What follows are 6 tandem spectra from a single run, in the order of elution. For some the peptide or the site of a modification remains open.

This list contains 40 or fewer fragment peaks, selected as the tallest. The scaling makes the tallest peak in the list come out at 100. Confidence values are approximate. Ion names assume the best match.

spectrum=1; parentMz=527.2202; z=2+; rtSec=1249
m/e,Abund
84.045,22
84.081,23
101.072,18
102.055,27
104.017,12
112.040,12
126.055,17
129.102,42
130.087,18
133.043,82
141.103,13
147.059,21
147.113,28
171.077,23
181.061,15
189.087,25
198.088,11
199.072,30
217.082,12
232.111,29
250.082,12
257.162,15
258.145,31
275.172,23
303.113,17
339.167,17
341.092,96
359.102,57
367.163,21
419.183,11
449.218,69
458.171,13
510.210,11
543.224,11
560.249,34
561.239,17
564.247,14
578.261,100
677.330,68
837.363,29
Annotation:
  147.113 y1 +K
  275.172 y2 +Q
  449.218 y3 +C(pam)
  578.261 y4 +E
  677.330 y5 +V
  339.167 y5(2+)
  837.363 y6 +C(cam)
  419.183 y6(2+)
  217.082 b2 +ES
  129.102 y1-18
  130.087 y1-17
  257.162 y2-18
  258.145 y2-17
  560.249 y4-18
  561.239 y4-17
  199.072 b2-18
  359.102 b3-18
  458.171 b4-18
  102.055 a1
  189.087 a2
  303.113 int(C(pam)Q)
  84.045 imm(E-18)
  84.081 imm(K-17)
  101.072 imm(Q)
  133.043 imm(C(cam))
Best candidate: ESC(cam)VEC(pam)QK (90%)
Calculated mass: 1052.4267 Da | Error: -0.8 ppm | Bonds covered: 6 of 7 | Taxon: Mus musculus

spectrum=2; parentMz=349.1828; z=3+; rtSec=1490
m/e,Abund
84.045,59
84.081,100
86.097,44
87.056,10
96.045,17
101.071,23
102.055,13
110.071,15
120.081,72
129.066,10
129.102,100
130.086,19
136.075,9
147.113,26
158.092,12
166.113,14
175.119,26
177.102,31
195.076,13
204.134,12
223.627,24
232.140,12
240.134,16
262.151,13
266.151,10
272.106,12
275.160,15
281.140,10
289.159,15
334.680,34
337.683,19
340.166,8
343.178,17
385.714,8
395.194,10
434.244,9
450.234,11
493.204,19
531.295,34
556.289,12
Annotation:
  147.113 y1 +K
  434.244 y3 +C(pam)I
  531.295 y4 +P
  266.151 y4(2+)
  129.102 y1-18
  130.086 y1-17
  385.714 y6-18(2+)
  450.234 y7-18(2+)
  101.071 a1
  343.178 parent-18(3+)
  84.045 imm(E-18)
  84.081 imm(K-17)
  86.097 imm(L/I)
  102.055 imm(E)
Best candidate: QEEKPC(pam)IK (40%)

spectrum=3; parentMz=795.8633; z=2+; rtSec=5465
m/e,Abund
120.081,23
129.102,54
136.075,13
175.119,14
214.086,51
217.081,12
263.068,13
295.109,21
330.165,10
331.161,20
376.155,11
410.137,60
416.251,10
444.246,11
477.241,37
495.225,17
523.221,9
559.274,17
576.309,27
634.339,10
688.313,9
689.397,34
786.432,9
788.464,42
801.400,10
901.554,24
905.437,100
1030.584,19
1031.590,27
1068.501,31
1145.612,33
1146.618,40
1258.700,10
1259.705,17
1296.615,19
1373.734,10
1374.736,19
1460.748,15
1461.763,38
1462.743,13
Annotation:
  634.339 y6
  905.437 y8 +PC(pam)
  1068.501 y9 +Y
  1296.615 y11 +DL
  295.109 b2 +FM(ox)
  410.137 b3 +D
  523.221 b4 +L
  129.102 y1-18
  495.225 a4
  330.165 int(SEL)
  376.155 int(M(ox)DL)
  120.081 imm(F)
  136.075 imm(Y)
Best candidate: FM(ox)DLYPC(pam)SASELK (40%)

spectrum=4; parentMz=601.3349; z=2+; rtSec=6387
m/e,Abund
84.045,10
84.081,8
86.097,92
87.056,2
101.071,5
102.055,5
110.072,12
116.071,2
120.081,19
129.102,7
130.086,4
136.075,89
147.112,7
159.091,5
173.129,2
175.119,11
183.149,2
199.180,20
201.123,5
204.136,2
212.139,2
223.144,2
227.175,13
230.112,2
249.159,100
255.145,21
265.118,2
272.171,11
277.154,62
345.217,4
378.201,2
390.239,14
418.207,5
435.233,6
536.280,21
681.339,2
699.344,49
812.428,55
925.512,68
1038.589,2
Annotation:
  175.119 y1 +R
  272.171 y2 +P
  435.233 y3 +Y
  536.280 y4 +T
  699.344 y5 +Y
  812.428 y6 +L
  925.512 y7 +I
  1038.589 y8 +I
  277.154 b2 +YI
  390.239 b3 +I
  255.145 y2-17
  418.207 y3-17
  681.339 y5-18
  249.159 a2
  199.180 int(II-28)
  227.175 int(II)
  265.118 int(YT)
  378.201 int(LYT)
  86.097 imm(L/I)
  136.075 imm(Y)
Best candidate: YIILYTYPR (99%)
Calculated mass: 1200.6543 Da | Error: +0.8 ppm | Bonds covered: 8 of 8 | Taxon: Mus musculus

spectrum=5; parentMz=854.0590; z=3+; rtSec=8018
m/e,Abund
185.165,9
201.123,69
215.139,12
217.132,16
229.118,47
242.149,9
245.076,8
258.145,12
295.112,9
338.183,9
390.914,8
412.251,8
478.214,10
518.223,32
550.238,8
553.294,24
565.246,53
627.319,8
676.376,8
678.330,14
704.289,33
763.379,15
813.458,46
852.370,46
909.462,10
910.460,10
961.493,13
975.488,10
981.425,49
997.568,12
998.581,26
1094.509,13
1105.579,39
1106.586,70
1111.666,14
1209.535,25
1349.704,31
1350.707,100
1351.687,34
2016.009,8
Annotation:
  478.214 y4
  565.246 y5 +S
  678.330 y6 +I
  852.370 y7 +C(pam)
  981.425 y8 +E
  1094.509 y9 +I
  1209.535 y10 +D
  412.251 b4
  763.379 b7 +MGY
  961.493 b9 +PT
  258.145 y2-18
  185.165 a2
  518.223 int(PTGFD)
Best candidate: VLQAMGYPTGFDADIEC(pam)ISSDEK (40%)

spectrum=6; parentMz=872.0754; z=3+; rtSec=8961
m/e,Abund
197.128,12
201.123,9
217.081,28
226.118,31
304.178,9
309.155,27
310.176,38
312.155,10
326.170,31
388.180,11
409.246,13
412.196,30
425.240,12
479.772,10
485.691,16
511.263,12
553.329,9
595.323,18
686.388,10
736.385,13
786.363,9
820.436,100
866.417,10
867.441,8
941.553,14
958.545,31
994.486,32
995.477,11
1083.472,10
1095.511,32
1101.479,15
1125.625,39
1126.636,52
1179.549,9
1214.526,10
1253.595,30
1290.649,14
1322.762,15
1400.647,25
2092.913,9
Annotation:
  310.176 y2 +YK
  409.246 y3 +V
  595.323 y4 +W
  820.436 y6 +PQ
  994.486 y7 +C(pam)
  1095.511 y8 +T
  1253.595 y10 +SA
  1400.647 y11 +F
  217.081 b2 +TD
  1101.479 b10
  1083.472 b10-18
  866.417 parent-17(3+)
  226.118 int(PQ)
  412.196 int(PQW)
  511.263 int(PQWV)
Best candidate: TDSEDNPQTLLFSATC(pam)PQWVYK (40%)

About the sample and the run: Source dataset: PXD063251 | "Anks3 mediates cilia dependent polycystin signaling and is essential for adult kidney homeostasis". Source species: Mus musculus. The study asks how Anks3 mediates cilia-dependent polycystin signaling in the kidney. Anks3 was immunoprecipitated from primary kidney cell cultures of an inducible Pkd1 conditional mouse line, with (Pkd1 knockout) or without (wild type) in vitro doxycycline induction, three mice each. The Anks3 interactors and phosphorylation changes were compared by label-free proteomics. Sample conditions: strain: Pkd1 flox/flox; Pax8rtTA; TetOCre; material: primary kidney cell culture; extract: anti-Anks3 immunoprecipitate, 75 kDa gel band. Cleavage enzyme: trypsin. Analysis was carried out on Q Exactive Plus.